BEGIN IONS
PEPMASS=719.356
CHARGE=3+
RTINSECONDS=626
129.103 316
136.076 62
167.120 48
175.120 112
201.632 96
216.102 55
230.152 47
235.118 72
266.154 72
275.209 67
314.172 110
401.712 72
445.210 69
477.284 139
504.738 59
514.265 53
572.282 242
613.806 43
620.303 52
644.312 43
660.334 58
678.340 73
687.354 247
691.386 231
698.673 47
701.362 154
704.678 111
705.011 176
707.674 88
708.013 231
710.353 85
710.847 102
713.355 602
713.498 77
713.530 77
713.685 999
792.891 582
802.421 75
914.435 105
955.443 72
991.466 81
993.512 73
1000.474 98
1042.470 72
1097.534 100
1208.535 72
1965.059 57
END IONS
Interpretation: QTARDPAQGTAQEAAEEARR, 90%
Molecular formula: C85H142N32O34
Calculated mass: 2155.0366 Da
Share of listed intensity explained: 51%
Source protein: Exo-alpha-sialidase (DEACI_2063, A0A8S0Y4R9)
Residues: 358-377
Protein's organism: Acididesulfobacillus acetoxydans
Order taken from the database: Q1-D5, P6-A11, Q12-E13, A18-R19
Peak assignments:
ion	m/z
y1	175.120
y3 2+	201.632
y4 2+	266.154
y7 2+	401.712
b10-H2O 2+	504.738
y4-NH3	514.265
b5	572.282
y5	660.334
p-H2O 3+	713.355
p-NH3 3+	713.685
y15 2+	792.891
y7	802.421
y8-NH3	914.435
y18-NH3 2+	955.443
b19 2+	991.466
b11	1097.534

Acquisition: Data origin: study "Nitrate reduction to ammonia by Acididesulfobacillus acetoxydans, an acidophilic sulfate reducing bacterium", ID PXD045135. Source organism: Acididesulfobacillus acetoxydans. Recorded for this sample: strain: DSM 29876; material: cells; medium: anoxic basal medium with glycerol and yeast extract; time: mid-exponential phase; treatment: nitrate as electron acceptor (20 mM nitrate). The digest was prepared with trypsin. The instrument in this experiment was Orbitrap Exploris 480; ions were fragmented by HCD.